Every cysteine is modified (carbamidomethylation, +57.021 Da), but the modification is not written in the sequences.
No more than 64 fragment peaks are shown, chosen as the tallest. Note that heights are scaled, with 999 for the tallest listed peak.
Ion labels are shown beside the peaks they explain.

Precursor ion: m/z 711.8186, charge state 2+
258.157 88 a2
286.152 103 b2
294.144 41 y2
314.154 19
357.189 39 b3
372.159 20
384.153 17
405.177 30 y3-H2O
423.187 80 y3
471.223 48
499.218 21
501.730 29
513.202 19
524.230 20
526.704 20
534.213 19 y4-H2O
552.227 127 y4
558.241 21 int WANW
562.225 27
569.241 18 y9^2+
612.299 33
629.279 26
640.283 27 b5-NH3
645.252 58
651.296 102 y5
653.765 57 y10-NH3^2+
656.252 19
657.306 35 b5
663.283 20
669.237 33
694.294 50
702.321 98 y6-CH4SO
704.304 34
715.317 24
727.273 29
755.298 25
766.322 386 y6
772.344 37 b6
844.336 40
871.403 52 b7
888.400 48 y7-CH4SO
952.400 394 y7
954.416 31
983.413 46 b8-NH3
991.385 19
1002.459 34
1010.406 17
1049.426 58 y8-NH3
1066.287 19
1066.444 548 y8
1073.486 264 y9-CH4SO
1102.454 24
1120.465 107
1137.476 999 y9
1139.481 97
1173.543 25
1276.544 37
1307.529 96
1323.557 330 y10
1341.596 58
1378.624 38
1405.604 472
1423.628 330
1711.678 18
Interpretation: VWANWDVEEM[+15.9949]K [99%]
Chemical formula: C64H91N15O20S
Mass error: -4.1 ppm
Explained intensity: 66%
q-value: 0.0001
Taxon: Periconia digitata
Observed mass: 1421.623 Da

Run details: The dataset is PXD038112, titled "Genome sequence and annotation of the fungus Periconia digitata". Sample species: Periconia digitata. The sample: strain: Y3 (CNCM I-4278); material: mycelium. Proteins were digested with trypsin. The instrument was timsTOF Pro.